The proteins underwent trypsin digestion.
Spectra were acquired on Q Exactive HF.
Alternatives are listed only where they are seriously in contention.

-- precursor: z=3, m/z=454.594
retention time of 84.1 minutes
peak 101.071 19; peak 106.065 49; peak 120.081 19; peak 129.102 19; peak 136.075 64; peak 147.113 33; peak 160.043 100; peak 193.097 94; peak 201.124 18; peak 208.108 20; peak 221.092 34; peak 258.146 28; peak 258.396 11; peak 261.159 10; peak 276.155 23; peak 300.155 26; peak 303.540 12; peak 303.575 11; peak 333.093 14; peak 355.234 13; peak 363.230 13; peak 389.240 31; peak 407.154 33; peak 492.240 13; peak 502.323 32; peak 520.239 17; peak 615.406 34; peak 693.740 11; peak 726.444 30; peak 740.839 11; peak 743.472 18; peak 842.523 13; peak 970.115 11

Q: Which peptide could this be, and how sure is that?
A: GYADIVQLLLEK - 99%

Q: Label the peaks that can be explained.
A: a2 = 193.097; immonium Y = 136.075; b2 = 221.092; y5 = 615.406; b4 = 407.154; y1 = 147.113; y4 = 502.323; y3 = 389.240; y6-NH3 = 726.444; y2-H2O = 258.146; internal ADI = 300.155; y2 = 276.155; immonium Q = 101.071; y1-H2O = 129.102; y6 = 743.472; b5 = 520.239; y6-H2O^2+ = 363.230; internal QLL = 355.234; y7 = 842.523

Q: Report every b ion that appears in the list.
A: b2, b4 and b5.

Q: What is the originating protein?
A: Osteoclast-stimulating factor 1 (OSTF1, Q8MJ50), residues 151 to 162.

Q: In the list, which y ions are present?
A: y1, y2, y3, y4, y5, y6 and y7.

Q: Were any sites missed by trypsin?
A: The peptide contains none.